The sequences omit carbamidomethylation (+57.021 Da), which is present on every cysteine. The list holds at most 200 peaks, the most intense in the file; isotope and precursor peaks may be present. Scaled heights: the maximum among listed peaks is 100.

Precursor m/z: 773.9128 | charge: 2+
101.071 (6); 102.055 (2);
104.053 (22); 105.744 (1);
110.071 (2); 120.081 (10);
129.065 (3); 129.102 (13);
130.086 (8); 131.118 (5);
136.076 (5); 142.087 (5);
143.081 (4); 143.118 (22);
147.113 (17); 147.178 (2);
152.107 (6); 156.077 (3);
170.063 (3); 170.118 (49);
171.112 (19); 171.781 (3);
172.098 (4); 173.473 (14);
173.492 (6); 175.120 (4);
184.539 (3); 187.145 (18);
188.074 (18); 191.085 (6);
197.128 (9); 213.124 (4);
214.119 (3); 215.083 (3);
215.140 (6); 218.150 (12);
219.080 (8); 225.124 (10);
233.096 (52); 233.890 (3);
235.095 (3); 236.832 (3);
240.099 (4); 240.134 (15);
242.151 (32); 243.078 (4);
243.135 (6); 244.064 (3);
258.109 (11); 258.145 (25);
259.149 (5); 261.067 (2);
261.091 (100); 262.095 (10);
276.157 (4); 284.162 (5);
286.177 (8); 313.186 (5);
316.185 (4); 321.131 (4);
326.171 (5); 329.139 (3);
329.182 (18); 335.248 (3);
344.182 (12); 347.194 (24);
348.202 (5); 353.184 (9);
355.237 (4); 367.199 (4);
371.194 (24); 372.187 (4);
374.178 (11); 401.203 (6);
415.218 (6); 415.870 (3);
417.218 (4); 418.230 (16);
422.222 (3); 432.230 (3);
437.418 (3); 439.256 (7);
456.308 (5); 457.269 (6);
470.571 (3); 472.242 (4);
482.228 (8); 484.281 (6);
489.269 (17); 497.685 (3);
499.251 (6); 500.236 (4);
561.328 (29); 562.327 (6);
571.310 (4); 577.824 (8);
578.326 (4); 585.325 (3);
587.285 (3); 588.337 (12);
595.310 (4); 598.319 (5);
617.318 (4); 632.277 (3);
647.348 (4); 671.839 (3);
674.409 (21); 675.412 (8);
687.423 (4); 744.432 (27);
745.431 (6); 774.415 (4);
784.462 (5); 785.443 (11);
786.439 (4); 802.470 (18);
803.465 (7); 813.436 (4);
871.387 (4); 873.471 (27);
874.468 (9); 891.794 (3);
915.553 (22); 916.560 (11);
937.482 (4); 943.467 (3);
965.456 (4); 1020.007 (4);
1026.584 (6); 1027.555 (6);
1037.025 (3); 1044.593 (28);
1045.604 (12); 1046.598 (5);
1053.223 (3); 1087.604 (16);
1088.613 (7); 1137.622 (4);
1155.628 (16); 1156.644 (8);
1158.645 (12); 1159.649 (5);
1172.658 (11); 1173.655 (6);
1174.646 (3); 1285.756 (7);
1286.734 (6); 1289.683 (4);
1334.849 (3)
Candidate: GLSMAK(hib)EGVVAAAEK 90%
Modifications: hydroxyisobutyrylation on K6
Precursor error: +2.5 ppm
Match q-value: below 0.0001
Source protein: Beta-synuclein (Sncb, Q91ZZ3)
Neutral mass: 1545.811 Da
Residues whose order the peaks leave open: G1-L2, G8-V9
Assignments: 102.055 (immonium E); 104.053 (immonium M); 129.102 (y1-18); 130.086 (y1-17); 143.118 (a2); 147.113 (y1); 171.112 (b2); 214.119 (int AAA); 240.134 (b3-18); 242.151 (int VAA); 258.145 (b3); 259.149 (b3 isotope); 276.157 (y2); 313.186 (int VAAA); 329.182 (y3-18); 347.194 (y3); 401.203 (y4-17); 415.218 (int AK(hib)E); 417.218 (int MAK(hib)); 418.230 (y4); 472.242 (y5-17); 489.269 (y5); 571.310 (y6-17); 588.337 (y6); 744.432 (y8); 745.431 (y8 isotope); 873.471 (y9); 874.468 (y9 isotope); 1087.604 (y10); 1088.613 (y10 isotope); 1158.645 (y11); 1159.649 (y11 isotope); 1289.683 (y12)

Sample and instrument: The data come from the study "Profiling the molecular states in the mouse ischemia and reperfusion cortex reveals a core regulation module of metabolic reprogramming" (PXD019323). The sample derives from Mus musculus. Protease: trypsin. MS2 spectra: HCD, acquired on Q Exactive Plus.